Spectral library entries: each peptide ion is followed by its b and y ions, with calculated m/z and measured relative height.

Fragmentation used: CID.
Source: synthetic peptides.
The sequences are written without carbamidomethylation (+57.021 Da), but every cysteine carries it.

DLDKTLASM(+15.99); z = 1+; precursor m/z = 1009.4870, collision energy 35
324.122(10) y3;
344.145(20) b3;
437.206(20) y4;
472.240(100) b4;
538.254(80) y5;
573.288(260) b5;
666.349(190) y6;
686.372(470) b6;
757.409(999) b7;
781.376(160) y7;
844.441(569) b8;
894.460(240) y8

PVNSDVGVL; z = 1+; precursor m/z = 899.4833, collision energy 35
311.171(100) b3;
398.203(110) b4;
513.230(460) b5;
612.299(330) b6;
669.320(240) b7;
703.362(30) y7;
768.389(999) b8

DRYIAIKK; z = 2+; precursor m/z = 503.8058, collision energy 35
147.113(70) y1;
272.135(20) b2;
275.208(110) y2;
388.292(40) y3;
430.753(20) b7^2;
435.199(10) b3;
446.292(999) y7^2;
459.329(40) y4;
548.283(60) b4;
572.413(10) y5;
619.320(180) b5;
732.404(869) b6;
735.476(50) y6;
860.499(909) b7

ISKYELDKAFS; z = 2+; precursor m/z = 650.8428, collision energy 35
201.123(31) b2;
253.118(154) y2;
311.166(46) b5^2;
324.155(31) y3;
329.218(92) b3;
340.684(15) y6^2;
405.206(31) y7^2;
425.221(31) b7^2;
452.250(230) y4;
486.737(31) y8^2;
489.269(77) b8^2;
492.282(200) b4;
524.787(184) b9^2;
550.785(584) y9^2;
567.277(200) y5;
594.301(430) y10^2;
598.322(999) b10^2;
621.324(169) b5;
680.361(169) y6;
734.408(154) b6;
809.404(200) y7;
849.435(215) b7;
972.467(415) y8;
977.530(200) b8;
1048.567(246) b9;
1100.562(46) y9

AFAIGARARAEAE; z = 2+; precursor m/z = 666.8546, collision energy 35
219.098(110) y2;
290.150(30) b3;
344.200(10) b7^2;
348.140(130) y3;
401.712(70) y7^2;
419.177(70) y4;
457.770(40) b9^2;
493.288(80) b10^2;
522.283(190) y10^2;
531.293(20) b6;
557.809(410) b11^2;
575.278(30) y5;
593.328(809) b12^2;
631.336(999) y12^2;
646.315(90) y6;
687.394(10) b7;
758.431(10) b8;
802.417(60) y7;
873.454(80) y8;
914.532(50) b9;
985.569(200) b10;
1114.596(430) y11;
1185.649(490) b12

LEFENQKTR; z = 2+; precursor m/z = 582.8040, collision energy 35
175.119(50) y1;
243.134(130) b2;
276.167(90) y2;
323.685(40) y5^2;
388.206(20) y6^2;
390.202(50) b3;
404.262(70) y3;
461.741(999) y7^2;
495.748(20) b8^2;
519.245(70) b4;
526.262(290) y8^2;
532.320(50) y4;
633.288(10) b5;
646.363(300) y5;
761.346(30) b6;
775.406(140) y6;
889.441(10) b7;
922.474(280) y7;
990.489(30) b8;
1051.517(20) y8

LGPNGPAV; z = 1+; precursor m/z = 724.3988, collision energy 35
286.176(70) y3;
343.198(70) y4;
382.208(70) b4;
439.230(100) b5;
457.241(20) y5;
536.283(130) b6;
554.293(999) y6;
607.320(340) b7;
611.315(150) y7

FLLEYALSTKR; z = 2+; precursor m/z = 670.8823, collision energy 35
261.160(260) b2;
303.214(30) y2;
374.244(80) b3;
404.262(100) y3;
419.743(110) y7^2;
484.264(100) y8^2;
491.294(410) y4;
503.286(100) b4;
540.806(999) y9^2;
583.826(10) b10^2;
597.348(150) y10^2;
604.378(400) y5;
675.415(90) y6;
737.387(110) b6;
838.478(809) y7;
850.471(70) b7;
937.503(20) b8;
967.521(549) y8;
1038.551(10) b9;
1080.605(519) y9;
1166.646(20) b10;
1193.689(10) y10

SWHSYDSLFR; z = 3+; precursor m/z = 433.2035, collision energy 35
161.597(10) y2^2;
175.119(70) y1;
218.139(50) y3^2;
249.608(20) b4^2;
261.655(90) y4^2;
274.119(50) b2;
319.169(50) y5^2;
322.187(999) y2;
331.140(150) b5^2;
388.654(569) b6^2;
400.701(50) y6^2;
411.178(50) b3;
435.271(10) y3;
444.217(10) y7^2;
488.712(150) b8^2;
498.210(20) b4;
512.746(70) y8^2;
522.303(410) y4;
562.246(10) b9^2;
605.786(50) y9^2;
637.330(160) y5;
661.273(60) b5;
776.300(100) b6;
863.332(70) b7

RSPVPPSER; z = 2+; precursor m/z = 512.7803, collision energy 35
175.119(529) y1;
220.634(39) b4^2;
244.140(176) b2;
269.161(59) b5^2;
293.153(98) y5^2;
304.162(59) y2;
341.193(215) b3;
342.687(196) y6^2;
361.203(59) b7^2;
391.194(98) y3;
425.725(118) b8^2;
434.730(215) y8^2;
440.262(999) b4;
488.246(783) y4;
537.314(157) b5;
585.299(548) y5;
634.367(392) b6;
684.367(118) y6;
721.399(176) b7;
781.420(666) y7;
850.442(803) b8;
868.452(685) y8